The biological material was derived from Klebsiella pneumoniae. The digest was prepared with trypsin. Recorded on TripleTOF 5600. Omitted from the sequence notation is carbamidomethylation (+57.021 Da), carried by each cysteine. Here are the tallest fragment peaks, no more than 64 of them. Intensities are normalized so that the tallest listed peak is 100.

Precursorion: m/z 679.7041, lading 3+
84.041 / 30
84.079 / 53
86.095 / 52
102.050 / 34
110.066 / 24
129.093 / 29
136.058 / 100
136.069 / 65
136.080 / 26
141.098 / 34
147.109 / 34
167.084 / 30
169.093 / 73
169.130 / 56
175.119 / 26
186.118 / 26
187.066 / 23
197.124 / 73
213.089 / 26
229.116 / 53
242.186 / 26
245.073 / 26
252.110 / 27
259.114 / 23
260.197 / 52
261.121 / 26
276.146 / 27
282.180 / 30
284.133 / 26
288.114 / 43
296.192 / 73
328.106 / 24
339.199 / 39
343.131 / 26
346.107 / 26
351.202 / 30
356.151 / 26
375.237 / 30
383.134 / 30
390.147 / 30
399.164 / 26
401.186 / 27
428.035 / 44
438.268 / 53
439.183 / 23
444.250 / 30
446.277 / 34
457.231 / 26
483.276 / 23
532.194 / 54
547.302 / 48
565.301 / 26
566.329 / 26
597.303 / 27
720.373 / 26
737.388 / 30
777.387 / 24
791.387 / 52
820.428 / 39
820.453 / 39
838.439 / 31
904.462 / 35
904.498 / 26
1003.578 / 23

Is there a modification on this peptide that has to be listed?
No modifications to list.

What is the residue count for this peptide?
21 residues in total.

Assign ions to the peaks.
260.20	y2
547.30	y5
791.39	y7
904.46	y8
282.18	b3
339.20	b4
438.27	b5
566.33	b7
737.39	b9
838.44	b10
242.19	y2-H2O
720.37	b9-NH3
820.43	b10-H2O
86.10	imm. L/I

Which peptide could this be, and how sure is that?
PAIGVGAGNTPVVIDETADIK
Probability correct: 99%

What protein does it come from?
Aldehyde-alcohol dehydrogenase (adhE_3, A0A3S5DIA1), residues 208 to 228; number of other genes with the same peptide: 4.

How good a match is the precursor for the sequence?
We calculate m/z 679.7003, so the error is +5.6 ppm.

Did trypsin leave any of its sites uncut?
None present.

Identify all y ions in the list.
y2, y5, y7 and y8.